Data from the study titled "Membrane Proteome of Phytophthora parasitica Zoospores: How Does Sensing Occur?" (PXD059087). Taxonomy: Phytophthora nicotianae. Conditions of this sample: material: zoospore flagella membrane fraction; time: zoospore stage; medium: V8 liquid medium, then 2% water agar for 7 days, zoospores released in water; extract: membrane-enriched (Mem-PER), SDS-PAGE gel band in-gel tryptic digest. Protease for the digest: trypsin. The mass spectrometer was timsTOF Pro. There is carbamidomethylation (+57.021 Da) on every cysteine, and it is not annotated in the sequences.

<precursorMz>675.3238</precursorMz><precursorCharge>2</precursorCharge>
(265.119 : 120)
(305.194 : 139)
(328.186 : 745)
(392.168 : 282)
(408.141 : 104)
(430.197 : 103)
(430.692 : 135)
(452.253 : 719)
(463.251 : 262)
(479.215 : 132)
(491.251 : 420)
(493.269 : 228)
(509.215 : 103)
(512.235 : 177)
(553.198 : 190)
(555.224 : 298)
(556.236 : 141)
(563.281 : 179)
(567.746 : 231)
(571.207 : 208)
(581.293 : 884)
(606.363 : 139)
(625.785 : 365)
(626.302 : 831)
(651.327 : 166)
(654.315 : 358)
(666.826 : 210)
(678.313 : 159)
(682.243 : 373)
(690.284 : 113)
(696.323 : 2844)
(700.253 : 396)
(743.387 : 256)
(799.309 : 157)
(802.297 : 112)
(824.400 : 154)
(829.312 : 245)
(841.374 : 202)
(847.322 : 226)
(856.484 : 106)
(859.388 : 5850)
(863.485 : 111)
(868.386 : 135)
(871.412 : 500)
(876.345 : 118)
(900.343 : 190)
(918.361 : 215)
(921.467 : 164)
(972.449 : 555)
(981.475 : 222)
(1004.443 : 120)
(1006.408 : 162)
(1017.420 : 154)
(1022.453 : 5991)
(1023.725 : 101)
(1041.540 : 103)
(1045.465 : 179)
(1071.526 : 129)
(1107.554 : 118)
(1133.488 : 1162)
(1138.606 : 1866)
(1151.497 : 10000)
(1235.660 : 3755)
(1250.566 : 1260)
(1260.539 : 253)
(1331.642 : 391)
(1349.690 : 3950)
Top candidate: VVEYYDEFASK (99%)
Modifications: none | Molecular formula: C63H88N12O21 | Calculated monoisotopic mass: 1348.6187 Da | Mass error: +10.6 ppm | Share of listed intensity explained: 62% | Measured neutral mass: 1348.633 Da
Peak annotations: 328.19 is b3, 408.14 is internal-YDE, 430.20 is y7(2+), 452.25 is y4, 491.25 is b4, 563.28 is y5-18, 571.21 is internal-EYYD, 581.29 is y5, 625.79 is y10(2+), 654.32 is b5, 678.31 is y6-18, 696.32 is y6, 841.37 is y7-18, 859.39 is y7, 1004.44 is y8-18, 1022.45 is y8, 1045.47 is b8, 1133.49 is y9-18, 1151.50 is y9, 1250.57 is y10
Probably co-isolated: IPPGQLWAGNPAK (2+), giving 606.36 is b6, 743.39 is y7, 863.49 is b8, 1138.61 is y11, 1235.66 is y12